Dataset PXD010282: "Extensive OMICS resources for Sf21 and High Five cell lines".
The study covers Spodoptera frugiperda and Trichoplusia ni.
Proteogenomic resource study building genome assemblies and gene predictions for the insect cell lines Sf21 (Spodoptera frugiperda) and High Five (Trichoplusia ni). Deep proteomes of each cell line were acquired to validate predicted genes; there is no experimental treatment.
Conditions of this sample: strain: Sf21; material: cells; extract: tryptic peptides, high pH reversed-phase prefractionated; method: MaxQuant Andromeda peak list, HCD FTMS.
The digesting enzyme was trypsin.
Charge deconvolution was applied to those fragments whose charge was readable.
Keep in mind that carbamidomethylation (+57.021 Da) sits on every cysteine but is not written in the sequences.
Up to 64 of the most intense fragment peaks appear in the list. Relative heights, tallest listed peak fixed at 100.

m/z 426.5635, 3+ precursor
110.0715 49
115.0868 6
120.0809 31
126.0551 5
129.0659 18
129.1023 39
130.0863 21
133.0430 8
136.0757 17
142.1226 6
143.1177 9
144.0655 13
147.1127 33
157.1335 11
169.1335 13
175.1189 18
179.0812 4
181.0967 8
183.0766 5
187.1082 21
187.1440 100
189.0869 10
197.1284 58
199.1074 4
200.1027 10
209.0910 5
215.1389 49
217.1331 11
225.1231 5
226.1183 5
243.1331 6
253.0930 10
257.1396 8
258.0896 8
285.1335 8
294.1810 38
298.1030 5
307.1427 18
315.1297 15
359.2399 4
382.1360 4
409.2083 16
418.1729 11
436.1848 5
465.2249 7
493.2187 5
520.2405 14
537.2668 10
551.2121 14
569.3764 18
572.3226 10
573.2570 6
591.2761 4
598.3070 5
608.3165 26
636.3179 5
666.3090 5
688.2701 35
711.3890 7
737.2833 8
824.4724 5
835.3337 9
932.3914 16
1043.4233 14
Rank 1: VPPCILTGHGAR (99%)
Chemical formula: C55H92N18O15S
Calculated monoisotopic mass: 1276.6710 Da
Precursor error: -1.8 ppm
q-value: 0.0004
Neutral mass: 1276.669 Da
Residues whose order the peaks leave open: V1-P2, T7-A11
Fragment annotation: H immonium at 110.07; C(cam) immonium at 133.04; a2 at 169.13; y1 at 175.12; b2 at 197.13; b3 at 294.18; y6 at 598.31; y7 at 711.39; y8 at 824.47